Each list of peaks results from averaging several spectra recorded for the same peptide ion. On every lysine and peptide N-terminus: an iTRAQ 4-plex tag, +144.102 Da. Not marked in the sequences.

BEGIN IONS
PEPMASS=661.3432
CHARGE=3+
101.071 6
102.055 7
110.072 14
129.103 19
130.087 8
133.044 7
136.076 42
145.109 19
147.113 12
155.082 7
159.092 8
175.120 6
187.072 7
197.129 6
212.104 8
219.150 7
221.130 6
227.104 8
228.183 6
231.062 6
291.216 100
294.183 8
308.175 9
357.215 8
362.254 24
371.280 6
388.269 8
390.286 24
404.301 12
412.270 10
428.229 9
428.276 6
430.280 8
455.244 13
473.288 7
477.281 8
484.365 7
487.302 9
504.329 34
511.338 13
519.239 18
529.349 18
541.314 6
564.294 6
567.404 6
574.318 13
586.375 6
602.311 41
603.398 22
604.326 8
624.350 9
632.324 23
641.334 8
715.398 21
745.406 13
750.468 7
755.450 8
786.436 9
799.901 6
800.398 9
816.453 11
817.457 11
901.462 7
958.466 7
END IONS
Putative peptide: YFFIADDDTFVNVK [99%]
Mods: only the fixed ones
Matched intensity: 47%
Marked peaks: y1+ 291.216 | y2+ 390.286 | y3+ 504.329 | y4+ 603.398 | y5+ 750.468 | b1+ 308.175 | b2+ 455.244 | b3+ 602.311 | b4+ 715.398 | b5+ 786.436 | b6+ 901.462 | y3-NH3+ 487.302 | y4-NH3+ 586.375 | a3+ 574.318 | internal-AD 187.072 | internal-DD 231.062 | Y immonium 136.076 | cleaved tag 145.109

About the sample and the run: Species: Plasmodium falciparum. Which fragmentation method? HCD.